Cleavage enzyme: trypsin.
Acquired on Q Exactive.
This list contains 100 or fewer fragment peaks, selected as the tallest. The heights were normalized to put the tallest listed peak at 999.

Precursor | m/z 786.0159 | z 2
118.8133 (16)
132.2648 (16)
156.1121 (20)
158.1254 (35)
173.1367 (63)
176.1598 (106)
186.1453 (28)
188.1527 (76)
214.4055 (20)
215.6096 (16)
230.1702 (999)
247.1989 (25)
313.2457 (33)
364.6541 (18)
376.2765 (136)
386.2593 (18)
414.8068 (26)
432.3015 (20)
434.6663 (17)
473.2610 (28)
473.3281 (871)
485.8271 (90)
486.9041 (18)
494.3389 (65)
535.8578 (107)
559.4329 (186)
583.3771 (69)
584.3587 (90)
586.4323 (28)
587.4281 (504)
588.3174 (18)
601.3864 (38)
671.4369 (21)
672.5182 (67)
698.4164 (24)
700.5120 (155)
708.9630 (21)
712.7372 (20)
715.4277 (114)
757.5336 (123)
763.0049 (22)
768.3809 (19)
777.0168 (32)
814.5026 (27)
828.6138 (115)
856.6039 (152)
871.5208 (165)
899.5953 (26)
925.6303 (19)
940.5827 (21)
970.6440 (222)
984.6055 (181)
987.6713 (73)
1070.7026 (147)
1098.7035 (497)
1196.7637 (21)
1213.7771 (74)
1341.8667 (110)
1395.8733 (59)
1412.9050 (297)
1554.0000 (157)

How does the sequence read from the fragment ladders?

The 2+ precursor ion, m/z 786.0159, has neutral mass 1570.017 Da.

y series read C-terminus first; origin at water plus a proton (19.018):
y1 376.2765: +357.2587 = K(+229.16)
y2 473.3281: +97.0516 = P
y3 601.3864: +128.0583 = Q
y4 715.4277: +114.0413 = N
y5 814.5026: +99.0749 = V
y6 871.5208: +57.0182 = G
y7 984.6055: +113.0847 = L/I
Remainder from the last y ion to MH+: 586.42 = K(+229.16) with the terminal +229.16

b ladder from the N-terminus, baseline proton = 1.007:
b1 587.4281: +586.4208 = K(+229.16) with the terminal +229.16
b2 700.5120: +113.0839 = L/I
b3 757.5336: +57.0216 = G
b4 856.6039: +99.0703 = V
b5 970.6440: +114.0401 = N
b6 1098.7035: +128.0595 = Q
Between the last b ion and the whole peptide (MH+ - H2O): 454.31 = a gap that may be K(+229.16) + P (this step gives no order)

Peptide match [+229.1629]-K[+229.1629]IGVNQPK[+229.1629]; calc. mass 1570.017 Da. Caveat: nothing in these steps tells L from I.

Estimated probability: 99%
Peaks accounted for:
376.2765 y1
473.3281 y2
601.3864 y3
715.4277 y4
814.5026 y5
871.5208 y6
984.6055 y7
587.4281 b1
700.5120 b2
757.5336 b3
856.6039 b4
970.6440 b5
485.8271 b5++
1098.7035 b6
583.3771 y3-H2O
584.3587 y3-NH3
559.4329 a1
672.5182 a2
1070.7026 a6
777.0168 precursor-H2O++
230.1702 whole tag